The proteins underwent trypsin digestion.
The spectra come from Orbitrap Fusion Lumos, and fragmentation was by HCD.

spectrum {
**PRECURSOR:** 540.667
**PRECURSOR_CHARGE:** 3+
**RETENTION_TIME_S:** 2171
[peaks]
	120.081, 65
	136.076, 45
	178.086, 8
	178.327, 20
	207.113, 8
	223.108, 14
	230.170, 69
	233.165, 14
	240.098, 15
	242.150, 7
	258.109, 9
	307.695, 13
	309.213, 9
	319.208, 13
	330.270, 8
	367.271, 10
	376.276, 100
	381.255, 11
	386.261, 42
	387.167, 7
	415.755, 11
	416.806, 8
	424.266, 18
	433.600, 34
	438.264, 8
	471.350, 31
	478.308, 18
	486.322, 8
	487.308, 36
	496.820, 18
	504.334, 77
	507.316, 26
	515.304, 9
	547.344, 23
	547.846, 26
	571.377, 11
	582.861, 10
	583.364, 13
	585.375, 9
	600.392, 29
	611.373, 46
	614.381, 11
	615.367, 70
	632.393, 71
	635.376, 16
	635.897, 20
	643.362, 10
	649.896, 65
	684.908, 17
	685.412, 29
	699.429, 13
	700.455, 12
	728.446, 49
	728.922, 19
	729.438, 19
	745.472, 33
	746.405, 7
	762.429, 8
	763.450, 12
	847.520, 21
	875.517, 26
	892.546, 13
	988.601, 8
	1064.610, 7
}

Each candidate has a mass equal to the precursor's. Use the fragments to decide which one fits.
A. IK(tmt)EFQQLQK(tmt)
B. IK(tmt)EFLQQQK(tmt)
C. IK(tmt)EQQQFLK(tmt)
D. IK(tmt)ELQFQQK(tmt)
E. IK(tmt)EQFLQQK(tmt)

Which one? E, IK(tmt)EQFLQQK(tmt). A count of matched b and y ions gives 8 for A, 6 for B, 5 for C, 6 for D and 11 for E.

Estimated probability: 0.99
Peak identities:
* 376.276 = y1
* 504.334 = y2
* 632.393 = y3
* 745.472 = y4
* 892.546 = y5
* 471.350 = b2
* 600.392 = b3
* 728.446 = b4
* 875.517 = b5
* 438.264 = b5^2
* 988.601 = b6
* 486.322 = y2-18
* 487.308 = y2-17
* 614.381 = y3-18
* 615.367 = y3-17
* 583.364 = b3-17
* 700.455 = a4
* 847.520 = a5
* 240.098 = int. EQ-18
* 242.150 = int. LQ
* 258.109 = int. EQ
* 762.429 = int. K(tmt)EQF
* 120.081 = imm(F)
* 230.170 = cleaved tag